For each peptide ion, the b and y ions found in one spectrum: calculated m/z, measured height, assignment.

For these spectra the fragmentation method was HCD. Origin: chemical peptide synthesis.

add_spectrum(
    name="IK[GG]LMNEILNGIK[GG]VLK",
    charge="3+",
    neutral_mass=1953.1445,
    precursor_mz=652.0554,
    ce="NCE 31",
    Mz=[147.113,260.197,356.229,357.702,357.747,359.265,386.258,422.223,443.279,469.313,478.765,499.821,535.307,600.354,601.403,620.840,677.906,714.487,743.427,771.509,798.451,843.439,885.552,921.037,956.523,998.636,1069.607,1111.720,1240.672],
    rel_int=[13,9,9,4,2,7,2,22,10,4,7,9,2,6,23,6,1,5,2,41,3,100,84,5,47,61,8,5,3],
    label=["y1","y2","b2","b5^2+","y5^2+","y3","y6^2+","b6^2+","y7^2+","b3","b7^2+","y8^2+","b8^2+","b4","y4","b10^2+","y11^2+","y5","y12^2+","y6","b12^2+","b6","y7","y14^2+","b7","y8","b8","y9","b10"]
)

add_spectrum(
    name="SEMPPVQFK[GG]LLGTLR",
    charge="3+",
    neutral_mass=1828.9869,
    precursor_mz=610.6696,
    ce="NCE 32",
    Mz=[175.119,217.082,288.203,348.122,389.251,446.272,531.327,559.356,595.356,644.890,672.440,693.417,741.943,807.463,914.578,1061.647,1189.705,1288.774,1385.826],
    rel_int=[4,38,1,2,2,15,2,13,1,1,10,11,100,5,4,6,5,1,6],
    label=["y1","b2","y2","b3","y3","y4","y8^2+","y5","y9^2+","y10^2+","y6","y11^2+","y12^2+","y13^2+","y7","y8","y9","y10","y11"]
)

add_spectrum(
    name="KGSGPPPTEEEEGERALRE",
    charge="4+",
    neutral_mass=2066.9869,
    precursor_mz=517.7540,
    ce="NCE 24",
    Mz=[148.060,262.645,311.171,330.177,427.230,480.249,524.283,544.770,609.291,673.813,724.337,772.863],
    rel_int=[22,33,11,44,100,22,22,33,56,67,67,78],
    label=["y1","b6^2+","b7^2+","b4","b5","y8^2+","b6","y9^2+","y10^2+","y11^2+","y12^2+","y13^2+"]
)

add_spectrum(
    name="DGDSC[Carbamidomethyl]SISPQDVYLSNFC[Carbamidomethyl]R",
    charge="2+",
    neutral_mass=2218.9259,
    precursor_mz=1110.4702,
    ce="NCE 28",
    Mz=[175.119,288.083,335.150,375.115,482.218,535.145,596.261,622.177,683.293,699.827,735.261,743.343,796.377,822.293,923.417,959.440,1047.405,1058.509,1162.432,1173.536,1261.500,1301.594,1398.647,1424.563,1485.679,1598.763,1685.795],
    rel_int=[5,4,7,8,7,8,15,12,41,5,15,3,30,20,2,48,4,18,2,11,7,4,100,3,80,6,5],
    label=["y1","b3","y2","b4","y3","b5","y4","b6","y5","y11^2+","b7","y12^2+","y6","b8","y15^2+","y7","b10","y8","b11","y9","b12","y10","y11","b13","y12","y13","y14"]
)

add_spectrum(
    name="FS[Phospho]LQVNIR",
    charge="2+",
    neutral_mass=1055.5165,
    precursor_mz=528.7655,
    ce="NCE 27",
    Mz=[175.119,288.203,315.074,315.190,402.246,501.314,556.217,629.373,742.457,909.455],
    rel_int=[13,10,10,8,41,88,4,100,34,10],
    label=["y1","y2","b2","y5^2+","y3","y4","b4","y5","y6","y7"]
)

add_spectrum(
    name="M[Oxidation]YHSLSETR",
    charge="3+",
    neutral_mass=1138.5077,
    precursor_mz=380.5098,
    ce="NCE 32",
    Mz=[175.119,246.624,276.167,405.209,415.212,448.165,492.241,535.197,605.325,692.357],
    rel_int=[20,2,86,34,3,4,100,3,6,9],
    label=["y1","y4^2+","y2","y3","y7^2+","b3","y4","b4","y5","y6"]
)

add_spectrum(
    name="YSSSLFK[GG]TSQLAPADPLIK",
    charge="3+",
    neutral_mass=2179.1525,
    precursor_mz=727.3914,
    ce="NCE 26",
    Mz=[147.113,251.103,260.197,377.229,412.747,425.167,470.334,538.251,558.272,585.361,622.301,656.398,678.843,685.319,714.362,748.428,753.451,821.962,824.488,878.504,922.020,927.457,937.572,965.536,1009.052,1028.505,1065.630,1115.537,1152.662,1243.595,1253.710,1356.679,1427.717],
    rel_int=[2,10,1,27,6,1,23,5,1,2,4,3,4,5,3,5,100,9,30,3,2,5,11,7,3,2,2,1,2,3,2,1,3],
    label=["y1","b2","y2","y7^2+","y8^2+","b4","y4","b5","b9^2+","y5","b10^2+","y6","b11^2+","b6","b12^2+","y13^2+","y7","y14^2+","y8","y15^2+","y16^2+","b7","y9","y17^2+","y18^2+","b8","y10","b9","y11","b10","y12","b11","b12"]
)

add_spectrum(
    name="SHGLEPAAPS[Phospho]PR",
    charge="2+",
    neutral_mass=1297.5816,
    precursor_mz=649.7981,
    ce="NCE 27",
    Mz=[175.119,225.098,272.172,282.120,395.204,524.246,536.223,606.282,607.260,763.373,775.350,904.392,1017.477,1074.498],
    rel_int=[9,100,70,27,35,82,24,11,7,28,80,17,11,67],
    label=["y1","b2","y2","b3","b4","b5","y4","y11^2+","y5","b8","y7","y8","y9","y10"]
)

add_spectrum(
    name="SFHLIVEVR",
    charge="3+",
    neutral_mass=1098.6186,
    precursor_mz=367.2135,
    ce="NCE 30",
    Mz=[175.119,251.653,274.187,372.167,403.230,433.266,485.251,502.298,598.335,615.382,697.403,728.466],
    rel_int=[38,4,89,94,100,6,60,64,19,14,1,14],
    label=["y1","y4^2+","y2","b3","y3","y7^2+","b4","y4","b5","y5","b6","y6"]
)

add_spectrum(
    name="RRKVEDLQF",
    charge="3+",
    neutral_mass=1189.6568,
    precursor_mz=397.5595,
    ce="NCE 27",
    Mz=[166.086,335.211,392.725,449.267,513.296],
    rel_int=[31,3,100,62,70],
    label=["y1","b5^2+","b6^2+","b7^2+","b8^2+"]
)

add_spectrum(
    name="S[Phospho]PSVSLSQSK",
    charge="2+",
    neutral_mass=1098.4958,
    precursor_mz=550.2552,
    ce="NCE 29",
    Mz=[147.113,234.145,265.058,352.090,362.203,449.235,466.756,562.320,649.352,748.420,835.452],
    rel_int=[6,12,14,4,4,19,13,14,100,48,17],
    label=["y1","y2","b2","b3","y3","y4","y9^2+","y5","y6","y7","y8"]
)

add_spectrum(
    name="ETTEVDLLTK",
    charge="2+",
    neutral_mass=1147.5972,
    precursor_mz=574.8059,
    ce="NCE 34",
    Mz=[147.113,231.098,248.160,332.145,361.245,474.329,589.356,688.424,817.467,918.514,1019.562],
    rel_int=[25,55,73,3,40,44,80,100,51,48,1],
    label=["y1","b2","y2","b3","y3","y4","y5","y6","y7","y8","y9"]
)

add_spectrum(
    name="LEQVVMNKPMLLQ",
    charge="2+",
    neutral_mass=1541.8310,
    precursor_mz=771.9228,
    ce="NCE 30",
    Mz=[147.076,243.134,260.160,371.193,373.245,470.261,569.329,585.804,601.338,642.346,700.370,729.433,814.413,843.476,942.508,974.516,1073.585,1170.601,1172.653,1283.685,1300.712,1396.769],
    rel_int=[74,40,47,100,3,51,20,3,47,11,11,19,20,30,4,54,50,6,18,14,3,7],
    label=["y1","b2","y2","b3","y3","b4","b5","b10^2+","y5","b11^2+","b6","y6","b7","y7","b8","y8","y9","b10","y10","b11","y11","b12"]
)